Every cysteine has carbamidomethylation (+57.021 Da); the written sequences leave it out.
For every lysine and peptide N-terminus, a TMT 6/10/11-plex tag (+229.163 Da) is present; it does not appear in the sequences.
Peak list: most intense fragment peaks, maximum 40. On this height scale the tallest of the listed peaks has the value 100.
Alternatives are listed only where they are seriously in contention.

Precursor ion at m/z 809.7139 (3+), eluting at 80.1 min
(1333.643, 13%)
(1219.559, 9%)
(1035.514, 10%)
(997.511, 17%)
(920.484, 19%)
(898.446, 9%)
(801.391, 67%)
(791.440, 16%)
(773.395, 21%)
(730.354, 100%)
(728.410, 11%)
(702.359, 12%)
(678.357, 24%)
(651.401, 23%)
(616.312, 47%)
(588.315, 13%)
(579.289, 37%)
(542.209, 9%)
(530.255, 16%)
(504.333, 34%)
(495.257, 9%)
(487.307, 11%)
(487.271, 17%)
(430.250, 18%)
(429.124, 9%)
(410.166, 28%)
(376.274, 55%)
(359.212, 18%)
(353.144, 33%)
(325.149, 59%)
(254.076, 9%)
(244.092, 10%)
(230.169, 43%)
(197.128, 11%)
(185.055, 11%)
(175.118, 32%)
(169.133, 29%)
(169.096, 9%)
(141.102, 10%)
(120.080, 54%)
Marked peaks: 175.118 y1; 579.289 y5; 678.357 y6; 791.440 y7; 920.484 y8; 1035.514 y9; 359.212 b1; 430.250 b2; 487.271 b3; 616.312 b4; 730.354 b5; 801.391 b6; 898.446 b7; 997.511 b8; 1219.559 y11-H3PO4; 588.315 a4; 702.359 a5; 773.395 a6; 141.102 internal-AP-CO; 169.096 internal-AP; 169.133 internal-PV-CO; 197.128 internal-PV; 244.092 internal-EN; 230.169 intact tag
Possible sequences:
* EAGENAPVLS[Phospho]DDELVSMSVR	high
Modifications: phosphorylation on S10; Error: -1.7 ppm; Bond coverage: 14 of 19; Organism: Homo sapiens; Neutral mass: 2426.120 Da

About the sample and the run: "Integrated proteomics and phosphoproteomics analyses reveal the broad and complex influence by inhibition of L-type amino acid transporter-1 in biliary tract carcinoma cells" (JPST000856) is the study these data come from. The sample under study is from Homo sapiens. Conditions of this sample: strain: KKU-213; material: biliary tract cancer cells; extract: IMAC phosphopeptide enrichment. Protein digestion was performed with trypsin. Which instrument? Q Exactive.